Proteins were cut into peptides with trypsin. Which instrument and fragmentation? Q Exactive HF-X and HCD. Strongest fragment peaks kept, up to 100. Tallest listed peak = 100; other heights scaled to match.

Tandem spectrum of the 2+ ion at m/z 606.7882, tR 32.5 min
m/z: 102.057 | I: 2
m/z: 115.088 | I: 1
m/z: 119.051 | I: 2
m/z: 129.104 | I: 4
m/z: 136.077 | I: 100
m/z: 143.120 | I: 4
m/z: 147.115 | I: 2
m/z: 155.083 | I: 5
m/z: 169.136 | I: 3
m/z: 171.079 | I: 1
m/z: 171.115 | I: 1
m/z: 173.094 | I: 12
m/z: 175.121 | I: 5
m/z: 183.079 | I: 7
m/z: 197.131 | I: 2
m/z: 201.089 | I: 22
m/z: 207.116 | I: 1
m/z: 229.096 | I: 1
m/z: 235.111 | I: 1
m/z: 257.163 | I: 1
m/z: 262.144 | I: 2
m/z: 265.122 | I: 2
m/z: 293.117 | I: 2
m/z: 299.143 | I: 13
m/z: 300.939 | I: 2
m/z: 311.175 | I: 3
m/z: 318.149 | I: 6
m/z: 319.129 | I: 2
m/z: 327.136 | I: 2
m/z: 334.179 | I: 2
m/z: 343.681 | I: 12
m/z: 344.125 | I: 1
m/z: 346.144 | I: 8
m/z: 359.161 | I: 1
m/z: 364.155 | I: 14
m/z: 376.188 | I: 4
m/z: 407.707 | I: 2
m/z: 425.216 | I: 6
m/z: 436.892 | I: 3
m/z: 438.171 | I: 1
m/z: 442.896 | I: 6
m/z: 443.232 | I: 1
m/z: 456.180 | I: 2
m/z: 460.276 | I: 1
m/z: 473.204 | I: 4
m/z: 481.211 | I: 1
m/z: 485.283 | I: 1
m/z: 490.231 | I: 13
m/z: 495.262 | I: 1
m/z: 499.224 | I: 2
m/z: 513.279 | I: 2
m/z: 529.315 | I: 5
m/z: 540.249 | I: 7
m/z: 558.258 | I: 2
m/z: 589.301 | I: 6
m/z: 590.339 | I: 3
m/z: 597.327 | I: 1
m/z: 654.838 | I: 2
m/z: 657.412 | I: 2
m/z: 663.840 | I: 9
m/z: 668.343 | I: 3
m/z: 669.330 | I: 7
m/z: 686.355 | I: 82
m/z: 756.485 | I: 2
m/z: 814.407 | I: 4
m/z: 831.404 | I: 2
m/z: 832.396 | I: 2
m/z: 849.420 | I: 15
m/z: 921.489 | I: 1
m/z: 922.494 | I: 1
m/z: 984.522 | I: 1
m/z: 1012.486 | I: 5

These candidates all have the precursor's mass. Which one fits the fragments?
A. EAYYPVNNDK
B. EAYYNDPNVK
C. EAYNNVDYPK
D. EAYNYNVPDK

A, which is EAYYPVNNDK.

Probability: 0.99
Peak assignments: 102.057 = a1 | 129.104 = y1-H2O | 136.077 = imm(Y) | 147.115 = y1 | 169.136 = internal-PV-CO | 173.094 = a2 | 183.079 = b2-H2O | 197.131 = internal-PV | 201.089 = b2 | 207.116 = internal-AY-CO | 229.096 = internal-NN | 235.111 = internal-AY | 262.144 = y2 | 299.143 = internal-YY-CO | 311.175 = internal-PVN | 327.136 = internal-YY | 343.681 = y6²⁺ | 344.125 = internal-NND | 346.144 = b3-H2O | 359.161 = y3-NH3 | 364.155 = b3 | 376.188 = y3 | 425.216 = y7²⁺ | 473.204 = y4-NH3 | 490.231 = y4 | 540.249 = internal-PVNND | 589.301 = y5 | 668.343 = y6-H2O | 669.330 = y6-NH3 | 686.355 = y6 | 831.404 = y7-H2O | 832.396 = y7-NH3 | 849.420 = y7 | 1012.486 = y8